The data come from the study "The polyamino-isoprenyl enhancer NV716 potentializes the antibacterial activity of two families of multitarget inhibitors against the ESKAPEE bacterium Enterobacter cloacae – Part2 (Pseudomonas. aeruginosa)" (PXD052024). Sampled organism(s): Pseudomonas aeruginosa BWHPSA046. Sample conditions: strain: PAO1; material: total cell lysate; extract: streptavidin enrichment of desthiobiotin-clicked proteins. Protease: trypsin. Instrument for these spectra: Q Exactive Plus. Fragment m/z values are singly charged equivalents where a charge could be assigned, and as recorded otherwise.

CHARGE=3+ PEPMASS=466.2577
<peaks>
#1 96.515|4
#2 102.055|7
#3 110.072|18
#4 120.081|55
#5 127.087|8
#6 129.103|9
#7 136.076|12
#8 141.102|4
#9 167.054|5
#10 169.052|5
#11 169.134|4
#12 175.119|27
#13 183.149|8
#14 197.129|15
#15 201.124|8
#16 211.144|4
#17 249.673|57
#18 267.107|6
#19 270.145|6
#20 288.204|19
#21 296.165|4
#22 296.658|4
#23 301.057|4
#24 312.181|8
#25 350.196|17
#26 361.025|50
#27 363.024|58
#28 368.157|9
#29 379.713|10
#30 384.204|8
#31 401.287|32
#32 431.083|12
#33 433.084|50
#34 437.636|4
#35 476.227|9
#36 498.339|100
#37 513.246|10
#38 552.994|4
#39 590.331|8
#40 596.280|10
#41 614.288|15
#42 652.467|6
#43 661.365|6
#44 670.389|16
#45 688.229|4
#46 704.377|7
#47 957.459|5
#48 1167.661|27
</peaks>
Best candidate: FVHETLGDPLLR [almost certain, 99%]
Modified residues: none
Calculated mass: 1395.7510 Da
Precursor mass error: +0.2 ppm
Explained intensity: 52%
Bond coverage: 8 of 11
Observed mass: 1395.751 Da
Residues whose order the peaks leave open: F1-H3, G7-D8
Fragment ions:
m/z 102.06: E immonium
m/z 110.07: H immonium
m/z 120.08: F immonium
m/z 175.12: y1
m/z 183.15: PL-CO internal
m/z 211.14: PL internal
m/z 249.67: y4++
m/z 267.11: HE internal
m/z 288.20: y2
m/z 368.16: HET internal
m/z 384.20: b3
m/z 401.29: y3
m/z 498.34: y4
m/z 513.25: b4
m/z 596.28: b5-H2O
m/z 614.29: b5
m/z 670.39: y6